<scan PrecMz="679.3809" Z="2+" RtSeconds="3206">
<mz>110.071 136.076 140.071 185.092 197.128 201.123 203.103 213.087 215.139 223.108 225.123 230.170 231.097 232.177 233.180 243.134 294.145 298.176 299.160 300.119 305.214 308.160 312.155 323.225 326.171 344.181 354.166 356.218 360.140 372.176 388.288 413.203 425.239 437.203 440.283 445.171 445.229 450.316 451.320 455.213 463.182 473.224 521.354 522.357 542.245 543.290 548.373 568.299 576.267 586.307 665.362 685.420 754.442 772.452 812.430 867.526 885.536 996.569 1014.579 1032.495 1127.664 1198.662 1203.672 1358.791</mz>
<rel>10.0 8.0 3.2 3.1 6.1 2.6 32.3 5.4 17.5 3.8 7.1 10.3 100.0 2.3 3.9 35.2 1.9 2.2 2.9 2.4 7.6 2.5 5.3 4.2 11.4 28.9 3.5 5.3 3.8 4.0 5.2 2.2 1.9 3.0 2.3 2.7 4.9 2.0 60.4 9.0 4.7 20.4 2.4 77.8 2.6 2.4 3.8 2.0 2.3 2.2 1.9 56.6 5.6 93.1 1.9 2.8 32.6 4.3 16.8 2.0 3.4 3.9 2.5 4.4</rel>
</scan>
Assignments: 231.097 (b2), 772.452 (y4), 522.357 (y2), 451.320 (y1), 685.420 (y3), 243.134 (EI internal), 885.536 (y5), 203.103 (a2), 344.181 (b3), 473.224 (b4), 215.139 (EI-CO internal), 1014.579 (y6), 326.171 (b3-H2O), 455.213 (b4-H2O), 136.076 (immonium Y), 305.214 (tag ion), 225.123 (EI-H2O internal), 754.442 (y4-H2O), 213.087 (b2-H2O), 356.218 (IEL internal), 445.229 (a4), 996.569 (y6-H2O), 372.176 (EIE internal), 354.166 (EIE-H2O internal), 1127.664 (y7), 867.526 (y5-H2O), 201.123 (LS internal), 586.307 (b5), 568.299 (b5-H2O)
Plausible peptides:
1) TEIELSYAK[+304.2071] (prob. 99%)
PTMs: a TMTpro tag on K9 | Monoisotopic mass: 1356.7461 Da | Cleavages seen: 7 of 8 | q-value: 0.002 | Species: Rattus norvegicus | Order taken from the database: T1-E2

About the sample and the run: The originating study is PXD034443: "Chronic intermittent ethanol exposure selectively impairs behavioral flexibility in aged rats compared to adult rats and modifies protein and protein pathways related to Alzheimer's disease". The material is from Rattus norvegicus. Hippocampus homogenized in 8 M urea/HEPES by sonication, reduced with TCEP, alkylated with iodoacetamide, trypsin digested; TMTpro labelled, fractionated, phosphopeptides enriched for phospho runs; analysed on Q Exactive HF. Sample details: material: hippocampus; time: young adult (8 weeks old at start); tmt mix: ethanol gavage and water gavage rats; fraction: 14. The protease here was trypsin. These spectra were measured on Q Exactive HF.